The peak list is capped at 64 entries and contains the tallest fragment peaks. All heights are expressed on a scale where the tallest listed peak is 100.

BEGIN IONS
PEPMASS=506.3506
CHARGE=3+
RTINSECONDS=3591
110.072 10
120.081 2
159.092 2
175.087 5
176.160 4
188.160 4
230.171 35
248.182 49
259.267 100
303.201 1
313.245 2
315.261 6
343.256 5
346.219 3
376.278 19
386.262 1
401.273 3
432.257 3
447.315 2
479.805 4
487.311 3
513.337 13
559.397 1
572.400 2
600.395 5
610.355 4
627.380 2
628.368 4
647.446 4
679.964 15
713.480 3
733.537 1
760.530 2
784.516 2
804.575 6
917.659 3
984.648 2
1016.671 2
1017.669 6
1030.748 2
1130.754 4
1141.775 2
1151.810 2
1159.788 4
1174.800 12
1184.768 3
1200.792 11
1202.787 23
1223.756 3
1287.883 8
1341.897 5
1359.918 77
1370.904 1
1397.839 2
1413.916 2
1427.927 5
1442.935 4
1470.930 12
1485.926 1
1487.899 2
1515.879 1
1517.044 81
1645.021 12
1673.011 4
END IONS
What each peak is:
intact tag: 230.171
a1: 315.261
b1: 343.256
y1: 376.278
b3: 487.311
y6^2: 559.397
a4: 572.400
b4: 600.395
b5: 713.480
y2: 733.537
b6: 784.516
y3: 804.575
y4: 917.659
y5: 1030.748
b7: 1141.775
y7: 1174.800
prec: 1517.044
Match: (tmt)-LGSLIAK(tmt)K(tmt) (90%)
Chemical formula: C62[13C]12H132N13[15N]3O16; Monoisotopic mass: 1516.0321 Da; Explained intensity: 30%; Backbone bonds with an ion: 7 of 7; Taxon: Bacillus subtilis; Observed mass: 1516.030 Da; Order not fixed by the main ion series: none

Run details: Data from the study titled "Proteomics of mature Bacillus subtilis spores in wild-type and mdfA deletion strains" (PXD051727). The sample was sourced from Bacillus subtilis PY79. Sample conditions: strain: PY79; material: mature spores; extract: high pH reversed-phase peptide fraction; fraction: 8. Proteins were cut into peptides with trypsin. The instrument in this experiment was Orbitrap Fusion.